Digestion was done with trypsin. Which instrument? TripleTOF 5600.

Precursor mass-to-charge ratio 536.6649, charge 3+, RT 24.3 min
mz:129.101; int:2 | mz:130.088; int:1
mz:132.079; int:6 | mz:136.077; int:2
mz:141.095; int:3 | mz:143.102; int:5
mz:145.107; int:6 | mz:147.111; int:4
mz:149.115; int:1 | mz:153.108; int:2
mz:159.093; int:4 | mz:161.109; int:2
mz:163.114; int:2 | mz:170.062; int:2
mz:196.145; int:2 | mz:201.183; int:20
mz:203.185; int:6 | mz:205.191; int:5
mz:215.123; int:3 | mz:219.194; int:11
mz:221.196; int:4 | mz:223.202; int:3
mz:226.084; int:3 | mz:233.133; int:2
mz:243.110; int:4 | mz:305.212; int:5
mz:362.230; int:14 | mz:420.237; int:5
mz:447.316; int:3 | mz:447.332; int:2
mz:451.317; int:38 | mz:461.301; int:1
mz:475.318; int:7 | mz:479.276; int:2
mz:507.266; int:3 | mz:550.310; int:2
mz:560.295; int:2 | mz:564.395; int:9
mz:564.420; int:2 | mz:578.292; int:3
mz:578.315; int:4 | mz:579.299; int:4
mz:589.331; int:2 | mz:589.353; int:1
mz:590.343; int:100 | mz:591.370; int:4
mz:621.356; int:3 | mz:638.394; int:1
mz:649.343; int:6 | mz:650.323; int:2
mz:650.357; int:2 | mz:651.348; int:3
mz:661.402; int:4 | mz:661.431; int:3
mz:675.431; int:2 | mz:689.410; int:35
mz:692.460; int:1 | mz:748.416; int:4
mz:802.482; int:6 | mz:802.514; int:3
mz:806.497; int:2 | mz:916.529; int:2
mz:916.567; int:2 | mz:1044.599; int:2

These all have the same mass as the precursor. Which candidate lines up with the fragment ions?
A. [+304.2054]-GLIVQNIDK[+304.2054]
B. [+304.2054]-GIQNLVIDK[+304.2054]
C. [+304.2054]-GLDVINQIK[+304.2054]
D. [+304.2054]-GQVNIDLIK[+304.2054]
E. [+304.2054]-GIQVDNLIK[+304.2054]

Option C: [+304.2054]-GLDVINQIK[+304.2054].

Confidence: firm
Fragment assignments: 305.212 -> cleaved tag; 362.230 -> b(1); 447.316 -> a(2); 451.317 -> y(1); 475.318 -> b(2); 564.395 -> y(2); 590.343 -> b(3); 675.431 -> y(3)-NH3; 689.410 -> b(4); 692.460 -> y(3); 802.482 -> b(5); 806.497 -> y(4); 916.529 -> b(6); 1044.599 -> b(7)